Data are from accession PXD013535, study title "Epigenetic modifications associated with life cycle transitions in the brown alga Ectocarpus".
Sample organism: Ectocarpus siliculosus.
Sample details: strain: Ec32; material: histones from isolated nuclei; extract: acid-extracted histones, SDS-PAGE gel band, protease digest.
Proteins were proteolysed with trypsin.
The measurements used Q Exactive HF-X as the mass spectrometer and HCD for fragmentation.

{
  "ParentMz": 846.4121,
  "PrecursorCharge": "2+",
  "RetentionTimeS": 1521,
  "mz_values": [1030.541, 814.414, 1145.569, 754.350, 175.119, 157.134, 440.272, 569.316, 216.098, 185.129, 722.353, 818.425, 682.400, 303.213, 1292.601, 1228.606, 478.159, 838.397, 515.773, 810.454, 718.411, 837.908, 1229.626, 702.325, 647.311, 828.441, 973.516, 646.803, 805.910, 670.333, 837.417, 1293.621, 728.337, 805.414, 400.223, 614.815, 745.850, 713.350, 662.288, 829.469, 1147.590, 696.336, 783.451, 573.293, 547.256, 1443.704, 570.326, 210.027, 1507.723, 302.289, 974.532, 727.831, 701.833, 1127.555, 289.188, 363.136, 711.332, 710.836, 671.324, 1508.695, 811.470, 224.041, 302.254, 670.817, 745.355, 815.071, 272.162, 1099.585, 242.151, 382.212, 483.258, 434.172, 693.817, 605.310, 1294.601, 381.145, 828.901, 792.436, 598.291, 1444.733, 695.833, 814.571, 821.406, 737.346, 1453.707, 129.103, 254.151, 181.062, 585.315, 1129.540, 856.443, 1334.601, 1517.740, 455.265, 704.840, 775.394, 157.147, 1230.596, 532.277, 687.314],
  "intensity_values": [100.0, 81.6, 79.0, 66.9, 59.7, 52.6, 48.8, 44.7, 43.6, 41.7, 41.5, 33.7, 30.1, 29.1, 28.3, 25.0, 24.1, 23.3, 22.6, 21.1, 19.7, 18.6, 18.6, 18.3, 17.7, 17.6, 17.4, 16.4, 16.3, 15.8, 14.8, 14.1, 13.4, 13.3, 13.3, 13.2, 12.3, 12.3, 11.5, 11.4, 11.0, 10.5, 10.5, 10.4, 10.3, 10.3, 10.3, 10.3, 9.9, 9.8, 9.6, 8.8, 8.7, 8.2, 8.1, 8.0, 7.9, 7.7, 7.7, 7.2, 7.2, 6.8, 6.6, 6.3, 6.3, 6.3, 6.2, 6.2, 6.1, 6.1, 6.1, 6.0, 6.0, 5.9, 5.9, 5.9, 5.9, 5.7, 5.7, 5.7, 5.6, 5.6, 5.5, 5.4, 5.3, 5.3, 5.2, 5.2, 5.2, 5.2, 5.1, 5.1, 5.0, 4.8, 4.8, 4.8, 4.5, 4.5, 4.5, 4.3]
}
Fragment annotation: 175.119 y1 | 303.213 y2 | 440.272 y3 | 569.316 y4 | 682.400 y5 | 810.454 y6 | 973.516 y7 | 1030.541 y8 | 515.773 y8++ | 1145.569 y9 | 573.293 y9++ | 1292.601 y10 | 646.803 y10++ | 710.836 y11++ | 754.350 y12++ | 185.129 b2 | 272.162 b3 | 400.223 b4 | 547.256 b5 | 662.288 b6 | 792.436 y6-H2O | 1127.555 y9-H2O | 1228.606 y10-CH4SO | 701.833 y11-H2O++ | 702.325 y11-NH3++ | 1443.704 y12-CH4SO | 722.353 y12-CH4SO++ | 745.355 y12-H2O++ | 745.850 y12-NH3++ | 254.151 b3-H2O | 382.212 b4-H2O | 483.258 b5-CH4SO | 1453.707 b13-CH4SO | 157.134 a2 | 814.414 precursor-CH4SO++ | 837.417 precursor-H2O++ | 837.908 precursor-NH3++ | 216.098 internal SQ | 242.151 internal QI | 363.136 internal SQM[Oxidation] | 478.159 internal SQM[Oxidation]N[Deamidated] | 711.332 y11++ isotope
Peptide call: AISQM[Oxidation]N[Deamidated]GYQIEHKR [high]
PTMs: oxidation on M5 and deamidation on N6 | Theoretical neutral mass: 1690.8097 Da | Cleavages seen: 12 of 13 | Source protein: RRM domain-containing protein (Esi_0079_0044, D7G6S0) | Residues: 218-231